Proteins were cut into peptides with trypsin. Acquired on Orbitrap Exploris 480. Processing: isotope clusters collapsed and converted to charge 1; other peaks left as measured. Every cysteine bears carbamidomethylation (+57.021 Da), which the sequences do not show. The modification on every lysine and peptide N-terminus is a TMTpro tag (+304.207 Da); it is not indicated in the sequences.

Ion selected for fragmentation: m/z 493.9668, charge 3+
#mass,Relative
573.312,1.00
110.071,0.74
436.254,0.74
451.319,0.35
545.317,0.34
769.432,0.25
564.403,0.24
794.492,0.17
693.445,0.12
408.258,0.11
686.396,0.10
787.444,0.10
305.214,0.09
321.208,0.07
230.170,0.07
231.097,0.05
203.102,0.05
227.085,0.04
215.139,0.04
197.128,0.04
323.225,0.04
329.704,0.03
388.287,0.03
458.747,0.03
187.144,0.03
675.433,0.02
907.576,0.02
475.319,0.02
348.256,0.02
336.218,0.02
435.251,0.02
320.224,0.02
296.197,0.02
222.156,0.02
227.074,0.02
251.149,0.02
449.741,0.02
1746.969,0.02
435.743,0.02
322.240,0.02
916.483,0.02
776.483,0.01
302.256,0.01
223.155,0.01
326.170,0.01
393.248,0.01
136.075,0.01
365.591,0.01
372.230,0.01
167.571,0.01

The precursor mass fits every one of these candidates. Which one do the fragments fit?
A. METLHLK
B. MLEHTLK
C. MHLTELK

The answer is C. Matches among the b and y ions: 5 for A, 5 for B and 11 for C.

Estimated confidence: 99%
Identified fragments: b2 = 573.312 | imm. H = 110.071 | b1 = 436.254 | y1 = 451.319 | a2 = 545.317 | b4-H2O = 769.432 | y2 = 564.403 | y4 = 794.492 | y3 = 693.445 | a1 = 408.258 | b3 = 686.396 | b4 = 787.444 | cleaved tag = 305.214 | int(TE) = 231.097 | int(TE-CO) = 203.102 | int(LT) = 215.139 | int(LT-H2O) = 197.128 | b5++ = 458.747 | int(LT-CO) = 187.144 | y3-H2O = 675.433 | y5 = 907.576 | int(HL) = 251.149 | b5-H2O++ = 449.741 | b5 = 916.483 | y4-H2O = 776.483 | int(HL-CO) = 223.155